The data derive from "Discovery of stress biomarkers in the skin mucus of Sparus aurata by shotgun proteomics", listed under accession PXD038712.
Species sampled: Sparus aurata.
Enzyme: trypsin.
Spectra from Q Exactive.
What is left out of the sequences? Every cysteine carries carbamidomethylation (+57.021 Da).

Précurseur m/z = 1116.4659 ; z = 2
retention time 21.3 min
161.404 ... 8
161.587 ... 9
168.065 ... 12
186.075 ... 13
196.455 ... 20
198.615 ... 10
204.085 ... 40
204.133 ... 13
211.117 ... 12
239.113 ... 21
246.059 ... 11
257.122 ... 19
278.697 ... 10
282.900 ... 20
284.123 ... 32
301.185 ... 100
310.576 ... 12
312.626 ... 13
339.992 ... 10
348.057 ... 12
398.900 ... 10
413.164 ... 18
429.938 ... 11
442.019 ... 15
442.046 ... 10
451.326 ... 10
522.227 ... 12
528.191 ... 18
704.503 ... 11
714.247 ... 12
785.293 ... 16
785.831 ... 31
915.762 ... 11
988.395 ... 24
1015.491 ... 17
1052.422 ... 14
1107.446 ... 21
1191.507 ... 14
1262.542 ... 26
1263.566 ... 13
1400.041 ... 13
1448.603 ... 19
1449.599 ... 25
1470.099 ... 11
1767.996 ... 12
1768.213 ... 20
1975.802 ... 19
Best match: QQPADEDGEAETNQDSSEPGK - high, 90%
Elemental formula: C87H134N26O43
Calculated mass: 2230.9098 Da
Precursor error: +3.3 ppm
Explained intensity: 48%
Cleavages seen: 7 of 20
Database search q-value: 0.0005
Protein's organism: Sparus aurata
Stretches of unproven order: P3-D7, G8-E9, E11-E18, G20-K21
Peak annotations: y2 at 204.13; b2-18 at 239.11; b2 at 257.12; internal PAD at 284.12; y3 at 301.19; internal PADE at 413.16; b5-18 at 522.23; internal PADED at 528.19; y19^2+ at 988.40; y20^2+ at 1052.42; precursor-18^2+ at 1107.45; y11 at 1191.51; y12 at 1262.54; y14 at 1448.60; y14 13C at 1449.60; y19 at 1975.80